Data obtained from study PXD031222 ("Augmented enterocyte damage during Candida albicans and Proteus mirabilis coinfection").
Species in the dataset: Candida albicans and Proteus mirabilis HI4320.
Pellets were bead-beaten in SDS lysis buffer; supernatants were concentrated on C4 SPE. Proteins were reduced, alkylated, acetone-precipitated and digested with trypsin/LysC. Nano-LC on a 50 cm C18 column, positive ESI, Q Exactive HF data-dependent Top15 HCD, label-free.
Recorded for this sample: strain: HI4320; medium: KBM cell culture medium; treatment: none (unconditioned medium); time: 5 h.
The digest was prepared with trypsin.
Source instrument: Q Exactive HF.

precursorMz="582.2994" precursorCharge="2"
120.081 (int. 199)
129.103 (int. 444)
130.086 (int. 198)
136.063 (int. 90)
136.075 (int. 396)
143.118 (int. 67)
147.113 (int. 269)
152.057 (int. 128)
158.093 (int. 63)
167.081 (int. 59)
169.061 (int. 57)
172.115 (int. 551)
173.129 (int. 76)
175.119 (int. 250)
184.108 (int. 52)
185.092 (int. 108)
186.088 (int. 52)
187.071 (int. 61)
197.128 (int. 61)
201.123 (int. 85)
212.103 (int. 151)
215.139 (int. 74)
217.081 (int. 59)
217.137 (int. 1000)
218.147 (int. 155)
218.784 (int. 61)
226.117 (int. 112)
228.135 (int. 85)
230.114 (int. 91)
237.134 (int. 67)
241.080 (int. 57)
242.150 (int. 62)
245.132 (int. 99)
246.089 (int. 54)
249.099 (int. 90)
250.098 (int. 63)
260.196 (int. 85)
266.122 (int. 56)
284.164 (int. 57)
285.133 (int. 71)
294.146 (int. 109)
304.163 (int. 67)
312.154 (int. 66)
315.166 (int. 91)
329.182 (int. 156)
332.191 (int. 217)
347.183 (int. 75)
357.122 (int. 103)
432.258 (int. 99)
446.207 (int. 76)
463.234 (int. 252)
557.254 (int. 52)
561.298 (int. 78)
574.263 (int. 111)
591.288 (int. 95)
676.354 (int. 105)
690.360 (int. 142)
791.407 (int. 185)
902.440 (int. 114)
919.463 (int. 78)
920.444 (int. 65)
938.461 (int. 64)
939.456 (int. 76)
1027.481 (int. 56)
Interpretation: MLQTVQMNAK
How sure: 0.99
Modified residues: none | Calculated monoisotopic mass: 1162.5839 Da | Precursor error: +0.3 ppm | Protein match: Chaperone SurA (surA, B4F2I0) | Position in protein: 49-58 | Measured neutral mass: 1162.584 Da | Stretches of unproven order: M1-L2
Matched peaks:
129.103 y1-H2O
130.086 y1-NH3
147.113 y1
201.123 y2-NH3
217.137 a2
218.147 y2
245.132 b2
315.166 y3-NH3
329.182 int. QTV
332.191 y3
446.207 y4-NH3
463.234 y4
574.263 y5-NH3
591.288 y5
690.360 y6
791.407 y7
902.440 y8-NH3
919.463 y8